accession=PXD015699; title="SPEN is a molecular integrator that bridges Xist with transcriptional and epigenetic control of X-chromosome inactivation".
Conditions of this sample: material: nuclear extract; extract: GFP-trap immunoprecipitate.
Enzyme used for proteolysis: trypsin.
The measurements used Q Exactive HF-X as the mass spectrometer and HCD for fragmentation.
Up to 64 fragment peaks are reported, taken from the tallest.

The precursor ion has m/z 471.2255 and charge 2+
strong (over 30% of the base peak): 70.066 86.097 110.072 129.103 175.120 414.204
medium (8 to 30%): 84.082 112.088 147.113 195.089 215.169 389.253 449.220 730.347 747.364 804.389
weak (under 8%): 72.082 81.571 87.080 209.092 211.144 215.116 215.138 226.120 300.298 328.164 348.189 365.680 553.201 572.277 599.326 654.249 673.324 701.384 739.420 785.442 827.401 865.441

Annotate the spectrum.
175.120 -> y1+ +R, 389.253 -> y3+ +TI, 747.364 -> y6+ +NED, 804.389 -> y7+ +G, 195.089 -> b2+ +HG, 553.201 -> b5+ +NED, 654.249 -> b6+ +T, 730.347 -> y6-NH3+, 215.138 -> internal-TI, 86.097 -> Imm-L/I, 110.072 -> Imm-H, 112.088 -> Imm-R-NH3

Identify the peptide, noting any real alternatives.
{"HGNEDTIR": 0.99}

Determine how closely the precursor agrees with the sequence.
Error +0.2 ppm vs. calculated m/z 471.2254.

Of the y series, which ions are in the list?
y1, y3, y6 and y7.

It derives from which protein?
Pre-mRNA-splicing factor SYF1 (Xab2, Q9DCD2), residues 714 to 721.

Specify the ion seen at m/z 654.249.
Ion b6+ is the peak at m/z 654.249: the first 6 residues (HGNEDT), charge 1+.